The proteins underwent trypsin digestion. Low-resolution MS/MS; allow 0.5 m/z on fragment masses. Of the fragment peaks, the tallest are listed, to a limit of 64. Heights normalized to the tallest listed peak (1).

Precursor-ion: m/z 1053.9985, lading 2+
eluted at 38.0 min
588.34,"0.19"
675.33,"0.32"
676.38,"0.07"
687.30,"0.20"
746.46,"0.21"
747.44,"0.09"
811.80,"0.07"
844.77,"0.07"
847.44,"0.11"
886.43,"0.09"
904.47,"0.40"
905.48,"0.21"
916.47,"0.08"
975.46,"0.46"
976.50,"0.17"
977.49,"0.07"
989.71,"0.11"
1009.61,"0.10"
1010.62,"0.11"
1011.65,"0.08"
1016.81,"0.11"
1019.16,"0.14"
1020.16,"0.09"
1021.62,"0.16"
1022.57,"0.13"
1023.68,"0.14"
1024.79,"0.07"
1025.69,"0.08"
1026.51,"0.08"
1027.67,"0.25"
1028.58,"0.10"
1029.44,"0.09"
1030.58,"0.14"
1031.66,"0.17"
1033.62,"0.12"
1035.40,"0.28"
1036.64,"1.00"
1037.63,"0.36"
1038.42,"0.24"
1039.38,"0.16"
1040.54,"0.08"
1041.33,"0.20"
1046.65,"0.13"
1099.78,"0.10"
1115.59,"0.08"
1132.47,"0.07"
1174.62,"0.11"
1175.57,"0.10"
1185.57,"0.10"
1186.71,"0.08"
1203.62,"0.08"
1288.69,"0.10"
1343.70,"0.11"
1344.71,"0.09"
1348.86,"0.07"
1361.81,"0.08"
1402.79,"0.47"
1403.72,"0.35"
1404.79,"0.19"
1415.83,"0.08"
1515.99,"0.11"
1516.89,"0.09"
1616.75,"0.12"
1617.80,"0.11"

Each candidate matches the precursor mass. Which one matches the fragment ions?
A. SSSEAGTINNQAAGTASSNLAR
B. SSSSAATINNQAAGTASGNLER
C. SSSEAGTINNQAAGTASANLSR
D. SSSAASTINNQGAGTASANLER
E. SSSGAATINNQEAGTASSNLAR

B, that is, SSSSAATINNQAAGTASGNLER.

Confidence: 90%
Fragment annotation: 588.34 y5, 675.33 y6, 746.46 y7, 847.44 y8, 904.47 y9, 975.46 y10, 1046.65 y11, 1174.62 y12, 1288.69 y13, 1402.79 y14, 1616.75 y16, 1010.62 y21^2, 1132.47 b12, 1203.62 b13, 1361.81 b15, 886.43 y9-H2O, 687.30 b8-H2O, 916.47 b10-NH3, 1115.59 b12-NH3, 1185.57 b13-H2O, 1343.70 b15-H2O, 676.38 y6 iso1, 747.44 y7 iso1, 976.50 y10 iso1, 1175.57 y12 iso1, 1186.71 b13-H2O iso1, 1344.71 b15-H2O iso1, 1403.72 y14 iso1, 1617.80 y16 iso1